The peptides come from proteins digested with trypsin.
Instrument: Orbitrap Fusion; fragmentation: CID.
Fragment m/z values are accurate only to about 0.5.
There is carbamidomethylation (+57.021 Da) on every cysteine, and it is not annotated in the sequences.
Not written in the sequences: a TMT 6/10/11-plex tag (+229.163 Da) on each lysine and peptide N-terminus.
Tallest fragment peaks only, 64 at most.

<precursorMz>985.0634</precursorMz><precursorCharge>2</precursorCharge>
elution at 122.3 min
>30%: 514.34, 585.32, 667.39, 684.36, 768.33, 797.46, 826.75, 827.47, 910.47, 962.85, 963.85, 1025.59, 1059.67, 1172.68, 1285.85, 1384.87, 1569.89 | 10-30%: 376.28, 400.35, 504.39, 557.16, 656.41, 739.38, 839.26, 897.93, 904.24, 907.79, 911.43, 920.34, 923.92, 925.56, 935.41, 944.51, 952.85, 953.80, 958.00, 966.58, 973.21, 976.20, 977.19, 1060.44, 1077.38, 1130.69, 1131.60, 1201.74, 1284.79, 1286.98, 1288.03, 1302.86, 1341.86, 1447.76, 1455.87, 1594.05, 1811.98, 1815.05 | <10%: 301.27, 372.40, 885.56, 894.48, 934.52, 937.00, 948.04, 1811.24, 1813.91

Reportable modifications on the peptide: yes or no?
No, nothing to report.

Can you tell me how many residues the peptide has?
Peptide length = 14 residues.

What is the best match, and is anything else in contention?
AVNAVLFDAATYQK [99%]

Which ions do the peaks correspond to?
301.27: b1, 372.40: a2, 376.28: y1, 400.35: b2, 504.39: y2, 514.34: b3, 585.32: b4, 656.41: a5, 667.39: y3, 684.36: b5, 768.33: y4, 797.46: b6, 839.26: y5, 910.47: y6, 911.43: y6+i, 944.51: b7, 976.20: p-H2O²⁺, 1025.59: y7, 1059.67: b8, 1130.69: b9, 1131.60: b9+i, 1172.68: y8, 1201.74: b10, 1284.79: b11-H2O, 1285.85: y9, 1286.98: y9+i, 1302.86: b11, 1384.87: y10, 1447.76: b12-H2O, 1455.87: y11, 1569.89: y12, 1594.05: b13

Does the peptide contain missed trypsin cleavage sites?
No.

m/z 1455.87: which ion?
The identity of the m/z 1455.87 peak is y11: the last 11 residues (AVLFDAATYQK), charge 1+.

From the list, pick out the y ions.
y1, y2, y3, y4, y5, y6, y7, y8, y9, y10, y11 and y12.

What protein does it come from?
40S ribosomal protein S25 (PAPYR_1812, A0ABQ8UUD8), residues 31 to 44.